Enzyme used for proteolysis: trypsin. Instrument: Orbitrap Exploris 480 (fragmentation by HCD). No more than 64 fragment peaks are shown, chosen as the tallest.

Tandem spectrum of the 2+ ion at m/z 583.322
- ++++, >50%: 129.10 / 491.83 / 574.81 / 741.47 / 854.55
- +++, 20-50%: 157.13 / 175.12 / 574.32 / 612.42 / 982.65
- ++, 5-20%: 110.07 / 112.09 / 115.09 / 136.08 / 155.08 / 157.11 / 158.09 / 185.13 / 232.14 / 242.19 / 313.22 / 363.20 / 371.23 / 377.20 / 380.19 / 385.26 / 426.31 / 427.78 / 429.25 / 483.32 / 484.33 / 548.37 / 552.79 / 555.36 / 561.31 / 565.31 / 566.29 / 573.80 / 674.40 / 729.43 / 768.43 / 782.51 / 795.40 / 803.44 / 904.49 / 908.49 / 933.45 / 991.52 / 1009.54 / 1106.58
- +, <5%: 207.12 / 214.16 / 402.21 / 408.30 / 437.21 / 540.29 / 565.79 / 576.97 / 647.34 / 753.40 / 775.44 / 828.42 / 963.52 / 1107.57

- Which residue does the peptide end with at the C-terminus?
  R, that is, arginine.

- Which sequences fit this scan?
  {"RTIGFVETSR": "secure"}

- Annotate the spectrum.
  m/z 112.09: immonium R-NH3
m/z 157.11: y1-H2O
m/z 158.09: y1-NH3
m/z 175.12: y1
m/z 363.20: y3
m/z 371.23: b3
m/z 574.32: precursor-H2O++
m/z 574.81: precursor-NH3++
m/z 674.40: b6
m/z 795.40: y7
m/z 803.44: b7
m/z 904.49: b8
m/z 908.49: y8
m/z 963.52: a9
m/z 991.52: b9
m/z 1009.54: y9
Apparently also in the isolation window: AIKLEKVPLR (2+), giving b2 185.13, b3 313.22, y3 385.26, b4 426.31, y5 612.42, y6 741.47, b7 782.51, y7 854.55, y8 982.65